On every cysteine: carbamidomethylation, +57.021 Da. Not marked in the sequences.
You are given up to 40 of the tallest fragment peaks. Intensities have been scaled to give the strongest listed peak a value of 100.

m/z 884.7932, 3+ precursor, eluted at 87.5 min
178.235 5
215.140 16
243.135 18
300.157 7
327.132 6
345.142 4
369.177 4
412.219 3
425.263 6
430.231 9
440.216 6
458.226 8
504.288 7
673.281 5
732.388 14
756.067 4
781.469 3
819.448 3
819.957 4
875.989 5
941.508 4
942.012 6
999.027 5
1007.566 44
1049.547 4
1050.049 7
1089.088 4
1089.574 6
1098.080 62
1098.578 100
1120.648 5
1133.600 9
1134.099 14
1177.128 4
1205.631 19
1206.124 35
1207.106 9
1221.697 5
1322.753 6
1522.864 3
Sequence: LEGSAPTDMLDSLTTIPELKDHLR
Assignment confidence: high
Alternatives: none in contention
PTMs: none
Formula: C114H190N30O40S
Intensity explained: 89%
Bond coverage: 16 of 23
Residues the ladder does not order: L1-E2, S12-L13, P17-E18, L19-D21, H22-R24
Fragment ions: 1098.578 [y19²⁺+i] | 1098.080 [y19²⁺] | 1007.566 [y8] | 1206.124 [y22²⁺+i] | 1205.631 [y22²⁺] | 243.135 [b2] | 215.140 [a2] | 1134.099 [y20²⁺+i] | 1133.600 [y20²⁺] | 430.231 [a5] | 458.226 [b5] | 1050.049 [y18²⁺+i] | 300.157 [b3] | 504.288 [y8²⁺] | 440.216 [b5-H2O] | 425.263 [y3] | 1322.753 [y11] | 942.012 [y16²⁺+i] | 1089.574 [y19-NH3²⁺] | 1120.648 [y9] | 1221.697 [y10] | 875.989 [y15²⁺] | 999.027 [y17²⁺] | 369.177 [b4-H2O] | 1049.547 [y18²⁺] | 345.142 [int(EGSA)] | 819.957 [y14²⁺+i] | 941.508 [y16²⁺] | 781.469 [y6] | 1522.864 [y13] | 819.448 [y14²⁺]

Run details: The peptides come from proteins digested with trypsin. Instrument used: Orbitrap Fusion Lumos. Fragmentation used: HCD.